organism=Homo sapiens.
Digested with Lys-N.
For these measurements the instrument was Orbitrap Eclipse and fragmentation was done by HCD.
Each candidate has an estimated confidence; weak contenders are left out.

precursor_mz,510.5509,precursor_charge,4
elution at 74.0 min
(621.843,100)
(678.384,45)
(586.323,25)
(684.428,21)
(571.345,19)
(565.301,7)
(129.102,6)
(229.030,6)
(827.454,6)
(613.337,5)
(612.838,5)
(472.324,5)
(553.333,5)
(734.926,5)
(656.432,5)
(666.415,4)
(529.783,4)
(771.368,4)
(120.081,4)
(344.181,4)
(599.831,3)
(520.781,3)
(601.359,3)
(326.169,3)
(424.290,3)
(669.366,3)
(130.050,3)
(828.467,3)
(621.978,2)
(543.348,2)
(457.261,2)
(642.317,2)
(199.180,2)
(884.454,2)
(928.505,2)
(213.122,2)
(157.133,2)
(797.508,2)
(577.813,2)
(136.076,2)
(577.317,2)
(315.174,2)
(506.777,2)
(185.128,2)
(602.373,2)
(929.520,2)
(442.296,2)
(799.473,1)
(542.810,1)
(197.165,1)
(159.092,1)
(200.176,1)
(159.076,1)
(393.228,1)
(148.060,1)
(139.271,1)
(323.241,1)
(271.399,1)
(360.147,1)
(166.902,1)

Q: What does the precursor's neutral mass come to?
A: A neutral mass of 2038.174 Da follows from (m/z − 1.00728) × 4.

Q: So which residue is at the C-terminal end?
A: L/I (leucine or isoleucine).

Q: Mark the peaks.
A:
472.32  y4
601.36  y5
827.45  y7
928.51  y8
542.81  y9²⁺
586.32  y10²⁺
621.84  y11²⁺
678.38  y12²⁺
734.93  y13²⁺
442.30  b4
571.35  b5
684.43  b6
797.51  b7
185.13  y2-H2O
577.32  y10-H2O²⁺
577.81  y10-NH3²⁺
612.84  y11-H2O²⁺
613.34  y11-NH3²⁺
323.24  b3-H2O
424.29  b4-H2O
553.33  b5-H2O
666.42  b6-H2O
200.18  a2
543.35  a5
656.43  a6
159.08  AS internal
315.17  ASR internal
326.17  LTE-H2O internal
344.18  LTE internal
457.26  LTEI internal

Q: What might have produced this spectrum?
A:
1) KVLTEIIASRTPEELRAI	0.99

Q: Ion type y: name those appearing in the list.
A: y4, y5, y7, y8, y9, y10, y11, y12 and y13.

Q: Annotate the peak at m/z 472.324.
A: The m/z 472.324 peak is y4, meaning the last 4 residues (LRAI), charge 1+.